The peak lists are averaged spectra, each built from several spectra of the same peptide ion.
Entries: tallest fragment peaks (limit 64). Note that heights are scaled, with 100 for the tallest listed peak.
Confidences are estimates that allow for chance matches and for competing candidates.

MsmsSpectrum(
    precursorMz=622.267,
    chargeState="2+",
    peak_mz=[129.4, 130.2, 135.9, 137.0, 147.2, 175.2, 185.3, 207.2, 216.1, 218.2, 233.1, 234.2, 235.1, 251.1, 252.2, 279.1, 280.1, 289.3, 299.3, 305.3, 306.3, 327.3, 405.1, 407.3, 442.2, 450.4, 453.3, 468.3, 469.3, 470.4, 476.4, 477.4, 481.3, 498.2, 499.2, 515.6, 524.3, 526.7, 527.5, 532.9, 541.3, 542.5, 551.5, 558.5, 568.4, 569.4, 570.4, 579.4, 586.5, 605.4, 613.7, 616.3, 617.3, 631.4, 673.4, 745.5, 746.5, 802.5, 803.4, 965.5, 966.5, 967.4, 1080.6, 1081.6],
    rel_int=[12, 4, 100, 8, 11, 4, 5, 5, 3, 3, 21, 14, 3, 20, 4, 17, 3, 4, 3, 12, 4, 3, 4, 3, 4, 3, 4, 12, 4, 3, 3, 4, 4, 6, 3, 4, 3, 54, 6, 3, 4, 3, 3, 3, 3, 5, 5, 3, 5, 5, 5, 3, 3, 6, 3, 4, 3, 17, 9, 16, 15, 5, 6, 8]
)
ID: YDYGNYYASK
P(correct): 99%
Alternative assignments: nothing close
PTMs: none; Monoisotopic mass: 1242.5193 Da; Explained intensity: 29%; Bond coverage: 8 of 9; Protein: Beta-fructofuranosidase, cell wall isozyme (P49174)
Annotated peaks: y1 = 147.2, y2 = 234.2, y3 = 305.3, y4 = 468.3, y5 = 631.4, y6 = 745.5, y7 = 802.5, y8 = 965.5, b2 = 279.1, b3 = 442.2, y4-H2O = 450.4, b4-H2O = 481.3, a2 = 251.1, y4 13C = 469.3, y7 13C = 803.4

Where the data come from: The sample material stems from Zea mays. The spectra were recorded with HCD fragmentation. MS2 resolution: low (0.5 m/z tolerance).